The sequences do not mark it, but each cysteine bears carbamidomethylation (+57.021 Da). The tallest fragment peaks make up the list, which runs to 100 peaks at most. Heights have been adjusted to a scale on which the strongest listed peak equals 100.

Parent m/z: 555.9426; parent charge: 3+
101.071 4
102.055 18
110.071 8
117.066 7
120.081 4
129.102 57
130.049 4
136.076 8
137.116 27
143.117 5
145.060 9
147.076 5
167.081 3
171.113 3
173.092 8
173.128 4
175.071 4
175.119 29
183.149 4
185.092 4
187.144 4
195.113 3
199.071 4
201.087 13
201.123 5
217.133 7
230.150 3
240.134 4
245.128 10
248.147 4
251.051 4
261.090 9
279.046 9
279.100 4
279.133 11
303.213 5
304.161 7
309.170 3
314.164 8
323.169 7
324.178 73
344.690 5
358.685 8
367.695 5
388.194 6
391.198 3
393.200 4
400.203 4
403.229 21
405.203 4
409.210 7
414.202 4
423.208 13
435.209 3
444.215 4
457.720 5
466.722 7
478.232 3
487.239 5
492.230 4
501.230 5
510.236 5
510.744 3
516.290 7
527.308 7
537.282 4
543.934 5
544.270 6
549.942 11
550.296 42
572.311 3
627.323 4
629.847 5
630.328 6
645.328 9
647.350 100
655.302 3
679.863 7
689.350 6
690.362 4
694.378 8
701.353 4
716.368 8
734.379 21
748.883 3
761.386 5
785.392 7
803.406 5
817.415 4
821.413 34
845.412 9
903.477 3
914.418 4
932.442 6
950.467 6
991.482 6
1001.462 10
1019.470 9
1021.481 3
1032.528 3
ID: GSSRKEAESSPFVER
Chance of being right: 99%
Molecular formula: C69H112N22O26
Calculated monoisotopic mass: 1664.8118 Da
Mass error: -3.5 ppm
Cleavages seen: 12 of 14
Order not shown by the fragments: G1-S2, S3-R4
Annotated peaks: 102.055 is E immonium, 117.066 is a2, 120.081 is F immonium, 145.060 is b2, 147.076 is int. SS-CO, 167.081 is int. SP-H2O, 173.092 is int. EA-CO, 175.071 is int. SS, 175.119 is y1, 185.092 is int. SP, 201.087 is int. EA, 217.133 is int. PF-CO, 245.128 is int. PF, 304.161 is y2, 314.164 is b6-H2O^2, 323.169 is b6^2, 324.178 is y5^2, 358.685 is b7^2, 367.695 is y6^2, 388.194 is b4, 403.229 is y3, 414.202 is b8-H2O^2, 423.208 is b8^2, 457.720 is b9-H2O^2, 466.722 is b9^2, 501.230 is b10-H2O^2, 510.236 is b10^2, 516.290 is b5, 549.942 is parent-H2O^3, 550.296 is y4, 627.323 is b6-H2O, 630.328 is y5-NH3, 645.328 is b6, 647.350 is y5, 716.368 is b7, 734.379 is y6, 761.386 is y13^2, 803.406 is y7-H2O, 817.415 is a8, 821.413 is y7, 845.412 is b8, 914.418 is b9-H2O, 932.442 is b9, 950.467 is y8, 991.482 is a10, 1001.462 is b10-H2O, 1019.470 is b10, 1021.481 is y9

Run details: Organism: Homo sapiens. Recorded for this sample: material: cell lysate; method: SILAC, Q Exactive; silac pair: MCF-10A vs MCF-7. Spectra were acquired by HCD fragmentation.